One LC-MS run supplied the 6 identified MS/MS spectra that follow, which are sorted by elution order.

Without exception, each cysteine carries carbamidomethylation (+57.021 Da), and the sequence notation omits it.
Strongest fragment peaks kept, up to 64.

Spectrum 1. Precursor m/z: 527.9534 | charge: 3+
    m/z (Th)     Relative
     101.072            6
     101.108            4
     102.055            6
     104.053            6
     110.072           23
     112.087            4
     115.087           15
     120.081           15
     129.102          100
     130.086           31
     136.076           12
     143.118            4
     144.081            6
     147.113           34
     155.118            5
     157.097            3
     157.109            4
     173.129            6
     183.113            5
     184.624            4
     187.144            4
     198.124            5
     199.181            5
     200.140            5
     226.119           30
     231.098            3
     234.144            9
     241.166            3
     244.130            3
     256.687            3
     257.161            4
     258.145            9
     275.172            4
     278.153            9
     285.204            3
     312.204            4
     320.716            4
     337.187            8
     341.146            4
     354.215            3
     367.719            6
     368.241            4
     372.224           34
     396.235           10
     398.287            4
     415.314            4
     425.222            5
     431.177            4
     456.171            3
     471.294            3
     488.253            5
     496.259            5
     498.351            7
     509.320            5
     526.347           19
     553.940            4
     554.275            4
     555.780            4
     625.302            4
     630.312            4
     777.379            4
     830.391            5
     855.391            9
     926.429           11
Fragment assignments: imm Q (101.072), imm K (101.108), imm E (102.055), imm R-NH3 (112.087), y1-H2O (129.102), y1-NH3 (130.086), y1 (147.113), y2-H2O (257.161), y2-NH3 (258.145), y2 (275.172), b2 (285.204), b5 2+ (312.204), int PQD (341.146), y3-H2O (354.215), b6-NH3 2+ (367.719), y3 (372.224), b3 (398.287), int PQDD (456.171), y4 (471.294), a4 (498.351), b4-NH3 (509.320), b4 (526.347), b9 2+ (555.780), y7 (830.391)
Match: RKLQPQDDEVPQK with an M+1 precursor
Confidence: 99%
Mods: none
Formula: C67H113N21O23
Matched intensity: 52%
Protein's organism: Mus musculus

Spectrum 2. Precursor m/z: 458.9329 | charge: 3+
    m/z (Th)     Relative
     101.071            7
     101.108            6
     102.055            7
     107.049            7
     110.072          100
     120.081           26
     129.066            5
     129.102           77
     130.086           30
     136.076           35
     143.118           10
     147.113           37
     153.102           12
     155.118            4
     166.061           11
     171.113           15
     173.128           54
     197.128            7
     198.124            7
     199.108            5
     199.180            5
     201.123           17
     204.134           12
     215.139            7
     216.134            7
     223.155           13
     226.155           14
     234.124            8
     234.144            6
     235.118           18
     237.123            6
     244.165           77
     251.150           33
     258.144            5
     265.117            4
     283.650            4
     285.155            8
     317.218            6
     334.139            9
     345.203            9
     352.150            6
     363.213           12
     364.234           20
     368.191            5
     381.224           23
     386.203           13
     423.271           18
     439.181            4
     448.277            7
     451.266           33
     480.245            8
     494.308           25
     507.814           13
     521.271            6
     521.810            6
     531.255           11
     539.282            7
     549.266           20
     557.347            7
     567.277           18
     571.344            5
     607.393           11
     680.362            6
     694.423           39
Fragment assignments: a1 (101.108), imm H (110.072), y1-H2O (129.102), y1-NH3 (130.086), imm Y (136.076), y1 (147.113), int SI-CO (173.128), b2-H2O (198.124), b2-NH3 (199.108), int SI (201.123), b2 (216.134), int IH-CO (223.155), y2-H2O (226.155), int HP (235.118), int TY-CO (237.123), y2 (244.165), int IH (251.150), int TY (265.117), int STY-H2O (334.139), int STY (352.150), y3-H2O (363.213), int IIH (364.234), y3 (381.224), int STYS (439.181), int SIIH (451.266), b4 (480.245), y4 (494.308), a5 (539.282), b5-H2O (549.266), b5 (567.277), y5 (607.393), b6 (680.362), y6 (694.423)
Match: KSTYSISIIHPK with an M+1 precursor
Confidence: 99%
Mods: none
Formula: C63H104N16O18
Matched intensity: 74%
Protein's organism: Mus musculus

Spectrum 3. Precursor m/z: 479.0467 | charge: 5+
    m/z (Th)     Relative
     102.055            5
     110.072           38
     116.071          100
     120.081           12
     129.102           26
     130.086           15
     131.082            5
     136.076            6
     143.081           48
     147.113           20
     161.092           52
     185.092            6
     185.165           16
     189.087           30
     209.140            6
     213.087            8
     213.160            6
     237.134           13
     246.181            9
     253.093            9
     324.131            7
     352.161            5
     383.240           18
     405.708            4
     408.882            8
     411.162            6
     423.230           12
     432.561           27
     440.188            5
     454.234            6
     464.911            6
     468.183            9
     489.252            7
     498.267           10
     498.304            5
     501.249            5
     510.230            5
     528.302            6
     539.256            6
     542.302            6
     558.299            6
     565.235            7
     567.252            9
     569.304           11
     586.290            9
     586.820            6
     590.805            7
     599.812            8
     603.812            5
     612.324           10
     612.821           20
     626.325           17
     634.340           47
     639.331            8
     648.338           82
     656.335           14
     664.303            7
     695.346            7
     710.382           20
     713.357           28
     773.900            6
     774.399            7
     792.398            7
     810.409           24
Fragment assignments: imm E (102.055), imm H (110.072), y1-H2O (129.102), y1-NH3 (130.086), y1 (147.113), a2 (161.092), b2 (189.087), y2 (246.181), int ADH (324.131), int DHV (352.161), y3 (383.240), y8 2+ (405.708), int SADH (411.162), y9 2+ (454.234), y4 (498.267), int DLLR (498.304), int PGSADH (565.235), y5 (569.304), y17 3+ (626.325), y6 (656.335), y7-H2O (695.346), int PDLLRD (710.382), y7 (713.357), y8-H2O (792.398), y8 (810.409)
Match: STPDLLRDQRETAPPGSADHVK with an M+1 precursor
Confidence: 98%
Mods: none
Formula: C100H164N32O36
Matched intensity: 41%
Protein's organism: Mus musculus

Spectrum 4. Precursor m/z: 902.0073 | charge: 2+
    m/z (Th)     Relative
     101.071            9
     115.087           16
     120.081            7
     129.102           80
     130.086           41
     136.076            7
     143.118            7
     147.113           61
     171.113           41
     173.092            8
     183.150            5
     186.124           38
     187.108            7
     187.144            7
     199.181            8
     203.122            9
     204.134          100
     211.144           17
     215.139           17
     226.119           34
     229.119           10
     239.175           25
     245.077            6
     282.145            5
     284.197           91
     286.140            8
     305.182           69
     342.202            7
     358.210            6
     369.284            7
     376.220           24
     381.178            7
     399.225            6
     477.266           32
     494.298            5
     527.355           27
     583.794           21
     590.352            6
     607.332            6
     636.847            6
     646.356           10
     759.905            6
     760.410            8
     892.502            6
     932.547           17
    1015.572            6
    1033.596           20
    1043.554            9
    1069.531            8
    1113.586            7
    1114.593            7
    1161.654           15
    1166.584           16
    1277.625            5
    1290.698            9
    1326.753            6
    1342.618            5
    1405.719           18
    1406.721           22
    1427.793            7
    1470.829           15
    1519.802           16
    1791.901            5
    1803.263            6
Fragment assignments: imm Q (101.071), y1-H2O (129.102), y1-NH3 (130.086), a2 (143.118), y1 (147.113), b2 (171.113), int TA (173.092), y2-H2O (186.124), y2-NH3 (187.108), int LT-CO (187.144), y2 (204.134), int LT (215.139), int LD (229.119), int DE (245.077), b3 (284.197), y3 (305.182), int LLD (342.202), y4-H2O (358.210), y4 (376.220), int GLLD (399.225), y5 (477.266), b5-H2O (494.298), y6 (590.352), y12-H2O 2+ (636.847), y14 2+ (759.905), y14 2+ isotope (760.410), p-H2O 2+ (892.502), y9 (932.547), y10-H2O (1015.572), y10 (1033.596), b10 (1113.586), b10 isotope (1114.593), y11 (1161.654), y12 (1290.698), y13 (1405.719), y13 isotope (1406.721)
Match: LGLLDEQTSRVLTATGK with an M+1 precursor
Confidence: 99%
Mods: none
Formula: C77H136N22O27
Matched intensity: 72%
Protein's organism: Mus musculus

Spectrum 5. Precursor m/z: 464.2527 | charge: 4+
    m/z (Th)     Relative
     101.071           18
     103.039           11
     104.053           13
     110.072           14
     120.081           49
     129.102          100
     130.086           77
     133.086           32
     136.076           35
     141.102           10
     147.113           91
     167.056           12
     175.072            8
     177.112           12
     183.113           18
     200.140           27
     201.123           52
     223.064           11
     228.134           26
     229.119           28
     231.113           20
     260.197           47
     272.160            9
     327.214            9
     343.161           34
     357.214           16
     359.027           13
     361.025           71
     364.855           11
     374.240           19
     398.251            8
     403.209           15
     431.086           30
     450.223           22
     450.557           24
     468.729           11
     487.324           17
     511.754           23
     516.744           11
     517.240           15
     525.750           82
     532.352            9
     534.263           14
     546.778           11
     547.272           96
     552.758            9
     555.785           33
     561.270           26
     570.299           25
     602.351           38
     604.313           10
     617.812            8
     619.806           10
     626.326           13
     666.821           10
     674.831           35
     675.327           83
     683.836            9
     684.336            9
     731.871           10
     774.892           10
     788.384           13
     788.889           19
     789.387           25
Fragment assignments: a1 (101.071), imm M (104.053), imm F (120.081), y1-H2O (129.102), y1-NH3 (130.086), imm Y (136.076), y1 (147.113), int LN-CO (200.140), int LD-CO (201.123), int LN (228.134), int LD (229.119), y2 (260.197), int DLN (343.161), y3-NH3 (357.214), y3 (374.240), b6-NH3 2+ (403.209), b7-NH3 2+ (468.729), y4 (487.324), b8-NH3 2+ (525.750), b8 2+ (534.263), b9-NH3 2+ (561.270), y5 (602.351), b10-NH3 2+ (617.812), b10 2+ (626.326), b11-H2O 2+ (674.831), b11-NH3 2+ (675.327), b11 2+ (683.836), b11 2+ isotope (684.336), b12-NH3 2+ (731.871), b13-NH3 2+ (788.889), b13-NH3 2+ isotope (789.387)
Match: QFYRARMNALDLNLK with an M+1 precursor
Confidence: 90%
Mods: none
Formula: C82H133N25O22S
Matched intensity: 62%
Protein's organism: Mus musculus

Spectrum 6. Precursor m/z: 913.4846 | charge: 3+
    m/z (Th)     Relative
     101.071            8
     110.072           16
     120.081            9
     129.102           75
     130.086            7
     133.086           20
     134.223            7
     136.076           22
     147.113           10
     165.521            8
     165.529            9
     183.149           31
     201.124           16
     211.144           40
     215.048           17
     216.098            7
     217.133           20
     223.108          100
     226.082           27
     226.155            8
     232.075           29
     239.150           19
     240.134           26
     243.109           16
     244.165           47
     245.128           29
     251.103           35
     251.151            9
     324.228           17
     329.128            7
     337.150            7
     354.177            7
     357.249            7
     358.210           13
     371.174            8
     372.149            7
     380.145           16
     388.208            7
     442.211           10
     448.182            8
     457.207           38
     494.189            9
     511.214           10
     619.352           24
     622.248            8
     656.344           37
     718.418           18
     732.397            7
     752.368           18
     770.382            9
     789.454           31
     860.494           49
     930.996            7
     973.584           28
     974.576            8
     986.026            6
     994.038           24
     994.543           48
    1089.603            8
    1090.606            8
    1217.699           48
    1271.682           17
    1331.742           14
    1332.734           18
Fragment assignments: imm Q (101.071), imm F (120.081), y1-H2O (129.102), y1-NH3 (130.086), imm Y (136.076), y1 (147.113), a2 (223.108), b2 (251.103), int PFL (358.210), int ENQ (372.149), b3 (380.145), int PPFD (457.207), b4 (494.189), y5 (619.352), b5 (622.248), int PPFDAK (656.344), y6 (718.418), y7 (789.454), y8 (860.494), y9 (973.584), y18 2+ (994.038), y18 2+ isotope (994.543), y11 (1217.699), y12 (1331.742), y12 isotope (1332.734)
Match: SYENQKPPFDAKNPFLAAVTTNRK with an M+2 precursor
Confidence: 85%
Lower-ranked matches: another sequence or form, probability 15%
Mods: none
Formula: C123H190N34O37
Matched intensity: 55%
Protein's organism: Mus musculus

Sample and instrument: The sample under study is from Mus musculus. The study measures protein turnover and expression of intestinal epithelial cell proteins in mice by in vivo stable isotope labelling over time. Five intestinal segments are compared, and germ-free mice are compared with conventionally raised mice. Experimental condition: fraction: SAX fraction pH 11. The proteins had been digested by trypsin. Fragmented by HCD.